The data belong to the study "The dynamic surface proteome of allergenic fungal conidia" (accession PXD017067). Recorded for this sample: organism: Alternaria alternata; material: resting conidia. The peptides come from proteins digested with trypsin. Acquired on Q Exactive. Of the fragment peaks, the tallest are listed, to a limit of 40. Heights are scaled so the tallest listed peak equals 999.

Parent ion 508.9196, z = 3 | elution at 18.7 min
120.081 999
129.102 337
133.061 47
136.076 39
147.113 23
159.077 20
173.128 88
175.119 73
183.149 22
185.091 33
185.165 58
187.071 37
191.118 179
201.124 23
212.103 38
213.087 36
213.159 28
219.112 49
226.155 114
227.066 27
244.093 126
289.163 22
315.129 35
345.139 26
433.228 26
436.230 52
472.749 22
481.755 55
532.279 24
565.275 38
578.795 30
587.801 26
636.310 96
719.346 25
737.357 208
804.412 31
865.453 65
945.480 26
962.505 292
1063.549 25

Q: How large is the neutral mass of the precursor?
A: The neutral mass is 1523.737 Da, from (m/z − 1.00728) × 3.

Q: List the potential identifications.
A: FADQTPKTAENFR
P(correct): 99%

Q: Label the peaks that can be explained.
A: 120.081 is imm F, 962.505 is y8, 737.357 is y6, 191.118 is a2, 244.093 is internal DQ, 226.155 is internal PK, 636.310 is y5, 175.119 is y1, 865.453 is y7, 481.755 is y8²⁺, 436.230 is y3, 219.112 is b2, 565.275 is y4, 187.071 is internal AD, 315.129 is internal ADQ, 433.228 is y7²⁺, 345.139 is internal DQT, 945.480 is y8-NH3, 587.801 is y10-NH3²⁺, 719.346 is y6-H2O, 1063.549 is y9, 532.279 is y9²⁺, 472.749 is y8-H2O²⁺, 159.077 is internal AD-CO

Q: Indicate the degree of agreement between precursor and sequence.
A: +0.1 ppm, based on a calculated m/z of 508.9196.

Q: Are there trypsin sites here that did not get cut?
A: 1 (after K7).

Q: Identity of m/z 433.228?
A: The signal at m/z 433.228 is annotated y7²⁺: the last 7 residues (KTAENFR), charge 2+.